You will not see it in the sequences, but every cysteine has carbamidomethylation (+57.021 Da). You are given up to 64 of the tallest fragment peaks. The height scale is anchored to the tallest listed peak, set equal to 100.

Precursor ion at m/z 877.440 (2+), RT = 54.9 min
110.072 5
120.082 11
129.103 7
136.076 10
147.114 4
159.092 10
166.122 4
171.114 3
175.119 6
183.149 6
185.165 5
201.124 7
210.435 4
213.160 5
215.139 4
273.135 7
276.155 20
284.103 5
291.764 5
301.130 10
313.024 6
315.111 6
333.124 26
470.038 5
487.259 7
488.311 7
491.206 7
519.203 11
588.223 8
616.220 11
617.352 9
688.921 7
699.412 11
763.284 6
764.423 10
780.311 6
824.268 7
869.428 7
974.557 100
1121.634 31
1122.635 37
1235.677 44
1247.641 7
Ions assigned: 120.082 = Imm-F, 129.103 = y1-H2O, 147.114 = y1, 159.092 = Imm-W, 185.165 = internal-LV-CO, 213.160 = internal-LV, 273.135 = internal-NW-CO, 276.155 = y2, 301.130 = internal-NW, 315.111 = b3-H2O, 333.124 = b3, 487.259 = internal-PIFE, 488.311 = y4, 491.206 = a4, 519.203 = b4, 616.220 = b5-NH3, 617.352 = y5, 699.412 = internal-PIFELV, 763.284 = b6-NH3, 764.423 = y6, 780.311 = b6, 974.557 = y8, 1121.634 = y9, 1122.635 = y9 iso1, 1235.677 = y10
Best hit: MSNWNFPIFELVEK
Confidence: 99%
Mods: none
Cleavages seen: 9 of 13
Taxon: Homo sapiens
Neutral mass: 1752.865 Da

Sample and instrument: Species: Homo sapiens. Digestion enzyme: trypsin. The peptide ions were fragmented by HCD.